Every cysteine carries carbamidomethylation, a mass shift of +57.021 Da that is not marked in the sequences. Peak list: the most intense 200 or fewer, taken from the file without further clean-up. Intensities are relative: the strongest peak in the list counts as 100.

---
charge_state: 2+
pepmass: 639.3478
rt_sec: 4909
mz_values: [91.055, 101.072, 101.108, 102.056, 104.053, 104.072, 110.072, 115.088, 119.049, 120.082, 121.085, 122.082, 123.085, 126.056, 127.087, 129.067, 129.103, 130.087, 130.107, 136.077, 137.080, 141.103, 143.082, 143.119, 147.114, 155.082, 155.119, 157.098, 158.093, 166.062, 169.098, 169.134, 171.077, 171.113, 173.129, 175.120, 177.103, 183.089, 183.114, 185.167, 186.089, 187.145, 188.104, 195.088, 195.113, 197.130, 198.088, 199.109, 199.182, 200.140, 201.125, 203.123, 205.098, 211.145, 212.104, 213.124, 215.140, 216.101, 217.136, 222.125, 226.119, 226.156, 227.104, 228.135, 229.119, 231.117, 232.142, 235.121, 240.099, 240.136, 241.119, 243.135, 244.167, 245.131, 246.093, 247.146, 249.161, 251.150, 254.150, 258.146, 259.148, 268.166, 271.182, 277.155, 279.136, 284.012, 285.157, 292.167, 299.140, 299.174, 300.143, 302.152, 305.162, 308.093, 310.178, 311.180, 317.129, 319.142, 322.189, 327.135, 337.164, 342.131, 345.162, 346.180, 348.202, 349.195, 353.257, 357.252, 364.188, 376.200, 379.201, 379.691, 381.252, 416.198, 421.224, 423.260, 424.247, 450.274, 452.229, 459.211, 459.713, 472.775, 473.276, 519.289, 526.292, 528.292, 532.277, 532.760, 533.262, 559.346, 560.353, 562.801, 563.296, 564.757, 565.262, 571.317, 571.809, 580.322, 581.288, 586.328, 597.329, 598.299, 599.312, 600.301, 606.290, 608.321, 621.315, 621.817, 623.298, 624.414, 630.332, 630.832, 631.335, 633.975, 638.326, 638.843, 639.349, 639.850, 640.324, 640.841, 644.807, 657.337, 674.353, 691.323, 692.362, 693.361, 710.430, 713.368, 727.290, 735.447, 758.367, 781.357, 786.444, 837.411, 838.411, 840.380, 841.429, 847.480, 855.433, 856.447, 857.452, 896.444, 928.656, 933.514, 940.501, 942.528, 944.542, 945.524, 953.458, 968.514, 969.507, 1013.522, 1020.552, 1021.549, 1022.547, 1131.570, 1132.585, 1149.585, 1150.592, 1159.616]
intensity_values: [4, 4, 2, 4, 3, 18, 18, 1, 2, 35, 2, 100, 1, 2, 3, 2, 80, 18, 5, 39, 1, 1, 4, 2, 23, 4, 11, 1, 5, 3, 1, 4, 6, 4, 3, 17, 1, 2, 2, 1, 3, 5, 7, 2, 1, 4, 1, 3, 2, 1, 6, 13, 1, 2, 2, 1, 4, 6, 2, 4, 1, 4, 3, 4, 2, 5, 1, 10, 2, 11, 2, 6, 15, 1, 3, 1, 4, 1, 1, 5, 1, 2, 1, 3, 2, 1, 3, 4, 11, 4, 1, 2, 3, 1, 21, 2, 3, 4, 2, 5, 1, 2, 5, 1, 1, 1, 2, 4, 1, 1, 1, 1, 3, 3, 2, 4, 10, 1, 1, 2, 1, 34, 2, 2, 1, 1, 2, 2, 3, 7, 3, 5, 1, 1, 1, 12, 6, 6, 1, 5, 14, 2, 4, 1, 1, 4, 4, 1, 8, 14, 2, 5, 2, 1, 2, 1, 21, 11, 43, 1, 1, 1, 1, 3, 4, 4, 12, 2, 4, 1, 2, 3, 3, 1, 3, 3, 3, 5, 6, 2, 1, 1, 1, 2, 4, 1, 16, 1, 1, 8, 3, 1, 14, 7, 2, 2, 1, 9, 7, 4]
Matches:
1. KESFSIYIYK - 0.99
Modifications: none | Molecular formula: C62H92N12O17 | Calculated mass: 1276.6703 Da | Matched intensity: 34% | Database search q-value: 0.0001 | Measured neutral mass: 1276.681 Da | Residues the ladder does not order: S5-I6
Fragment matches:
101.108,a1
102.056,immonium E
120.082,immonium F
121.085,immonium F isotope
129.103,y1-H2O
130.087,y1-NH3
130.107,y1-H2O isotope
136.077,immonium Y
137.080,immonium Y isotope
147.114,y1
240.136,b2-H2O
241.119,b2-NH3
258.146,b2
259.148,b2 isotope
292.167,y2-H2O
310.178,y2
311.180,y2 isotope
346.180,internal-SIY-H2O
364.188,internal-SIY
423.260,y3
586.328,y4
630.332,precursor-H2O++
630.832,precursor-NH3++
631.335,precursor-NH3++ isotope
639.349,precursor++
639.850,precursor++ isotope
674.353,b6-H2O
692.362,b6
693.361,b6 isotope
786.444,y6
837.411,b7-H2O
838.411,b7-NH3
855.433,b7
933.514,y7
968.514,b8
1020.552,y8
1021.549,y8 isotope
1022.547,y8 2nd isotope
1131.570,b9
1149.585,y9
1150.592,y9 isotope

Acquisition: Species in the dataset: Ixodes scapularis and Oryctolagus cuniculus. The proteins had been digested by trypsin. The mass spectrometer used for acquisition was Q Exactive HF.